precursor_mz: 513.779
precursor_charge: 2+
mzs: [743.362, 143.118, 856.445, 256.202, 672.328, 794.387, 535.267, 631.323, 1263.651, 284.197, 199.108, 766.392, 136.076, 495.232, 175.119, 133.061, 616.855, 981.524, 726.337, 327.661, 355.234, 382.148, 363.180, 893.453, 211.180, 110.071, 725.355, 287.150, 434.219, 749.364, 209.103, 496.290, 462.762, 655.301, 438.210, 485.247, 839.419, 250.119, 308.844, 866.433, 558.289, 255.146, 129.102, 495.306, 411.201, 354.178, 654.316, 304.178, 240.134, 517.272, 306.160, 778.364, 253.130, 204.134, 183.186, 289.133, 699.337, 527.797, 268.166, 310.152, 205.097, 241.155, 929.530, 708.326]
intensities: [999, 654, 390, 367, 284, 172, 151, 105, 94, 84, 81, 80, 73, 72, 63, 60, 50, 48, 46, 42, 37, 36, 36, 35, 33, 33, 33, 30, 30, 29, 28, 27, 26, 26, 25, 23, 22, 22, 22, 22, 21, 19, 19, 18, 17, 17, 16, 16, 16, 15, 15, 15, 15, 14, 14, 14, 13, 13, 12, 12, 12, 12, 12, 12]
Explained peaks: 175.119 is y1 +R | 306.160 is y2 +M | 434.219 is y3 +Q | 535.267 is y4 +T | 672.328 is y5 +H | 743.362 is y6 +A | 856.445 is y7 +I | 284.197 is b2 +(+57.02)-II | 355.234 is b3 +A | 289.133 is y2-NH3 | 654.316 is y5-H2O | 655.301 is y5-NH3 | 327.661 is y5-H2O 2+ | 725.355 is y6-H2O | 726.337 is y6-NH3 | 363.180 is y6-H2O 2+ | 839.419 is y7-NH3 | 143.118 is a1 | 256.202 is a2 | 209.103 is int AH | 310.152 is int AHT | 438.210 is int AHTQ | 110.071 is imm(H)
Putative peptide: (+57.02)-IIAHTQMR
Certainty: very likely, 85%
PTMs: carbamidomethylation on the N-terminus | Calculated mass: 1025.5440 Da | Matched intensity: 70% | Cleavages seen: 7 of 7 | Taxon: Mus musculus | Measured neutral mass: 1025.543 Da | Order not shown by the fragments: none

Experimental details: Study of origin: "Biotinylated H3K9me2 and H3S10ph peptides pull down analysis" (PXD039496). Sampled organism(s): Mus musculus. enzyme=trypsin. Source instrument: Orbitrap Fusion Lumos. The peak lists were processed by MaxQuant, which moves fragments of known charge to their 1+ m/z.